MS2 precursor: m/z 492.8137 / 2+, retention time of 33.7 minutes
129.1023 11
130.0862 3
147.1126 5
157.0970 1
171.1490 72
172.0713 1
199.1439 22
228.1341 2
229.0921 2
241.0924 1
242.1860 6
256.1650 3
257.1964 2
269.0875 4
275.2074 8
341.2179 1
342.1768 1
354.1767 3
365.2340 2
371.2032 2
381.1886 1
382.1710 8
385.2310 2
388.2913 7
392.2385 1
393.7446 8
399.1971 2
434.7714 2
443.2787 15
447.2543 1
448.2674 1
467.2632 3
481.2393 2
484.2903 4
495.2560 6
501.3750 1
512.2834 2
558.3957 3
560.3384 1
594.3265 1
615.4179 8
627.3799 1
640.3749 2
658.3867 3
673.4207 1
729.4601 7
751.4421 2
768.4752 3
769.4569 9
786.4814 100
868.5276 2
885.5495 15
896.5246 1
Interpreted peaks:
ion	m/z
y(1)	147.11
y(2)	275.21
y(3)	388.29
y(4)	501.38
y(5)	558.40
y(6)	615.42
y(7)	729.46
y(7)²⁺	365.23
y(8)	786.48
y(8)²⁺	393.74
y(9)	885.55
y(9)²⁺	443.28
b(2)	199.14
b(3)	256.17
y(1)-H2O	129.10
y(1)-NH3	130.09
y(2)-H2O	257.20
y(8)-NH3	769.46
y(8)-NH3²⁺	385.23
y(9)-NH3	868.53
a(2)	171.15
int. VG	157.10
int. GN	172.07
int. GGI	228.13
int. GNG	229.09
int. LK	242.19
int. GGIL	341.22
int. NGGI	342.18
Possible identities: {"VVGNGGILKK": "almost certain, 99%"}
Modified residues: none; Intensity explained: 84%; Precursor neutral mass: 983.613 Da; Residues the ladder does not order: none

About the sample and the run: Sample: Homo sapiens. Fragment ions were generated by HCD.